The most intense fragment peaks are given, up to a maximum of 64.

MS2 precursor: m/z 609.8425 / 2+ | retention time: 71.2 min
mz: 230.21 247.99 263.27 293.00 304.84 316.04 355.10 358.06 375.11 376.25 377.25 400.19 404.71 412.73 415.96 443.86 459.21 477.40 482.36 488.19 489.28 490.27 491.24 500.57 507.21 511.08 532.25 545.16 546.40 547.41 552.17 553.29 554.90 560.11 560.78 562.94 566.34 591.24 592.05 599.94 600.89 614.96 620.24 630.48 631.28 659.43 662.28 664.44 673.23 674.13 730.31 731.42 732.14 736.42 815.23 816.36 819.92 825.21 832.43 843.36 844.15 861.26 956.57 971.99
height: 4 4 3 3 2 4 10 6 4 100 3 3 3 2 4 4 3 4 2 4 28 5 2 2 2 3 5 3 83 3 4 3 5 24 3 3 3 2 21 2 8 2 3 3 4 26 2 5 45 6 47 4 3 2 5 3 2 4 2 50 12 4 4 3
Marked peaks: y1+ at 376.25; y1+ iso1 at 377.25; b4+ at 488.19; y2+ at 489.28; y2+ iso1 at 490.27; b6+ at 730.31; b7+ at 843.36
Match: ETEQLEIK[TMT6plex]
Reliability: fairly confident, 90%
Modifications: a TMT 6/10/11-plex tag on K8; Formula: C50[13C]4H92N11[15N]O19; Theoretical neutral mass: 1217.6706 Da; Share of listed intensity explained: 38%; Bond coverage: 3 of 7; Protein: Condensin complex subunit 3 (NCAPG, Q9BPX3); Residues: 538-545; Taxon: Homo sapiens; Observed mass: 1217.670 Da; Residues whose order the peaks leave open: E1-Q4, L5-E6

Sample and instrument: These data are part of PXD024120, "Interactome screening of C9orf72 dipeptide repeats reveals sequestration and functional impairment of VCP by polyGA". Sample source (organism): Homo sapiens. Conditions of this sample: strain: HEK293T; material: cells; extract: streptavidin pull-down of biotinylated proteins; mixed conditions: BioID2 alone, BioID2-polyGP, -polyGA, -polyPA, -polyGR, -polyPR, pools. The proteins were cleaved with trypsin. The instrument was Orbitrap Fusion Lumos, and the fragmentation method was CID. Expect fragment mass errors of up to 0.5 m/z.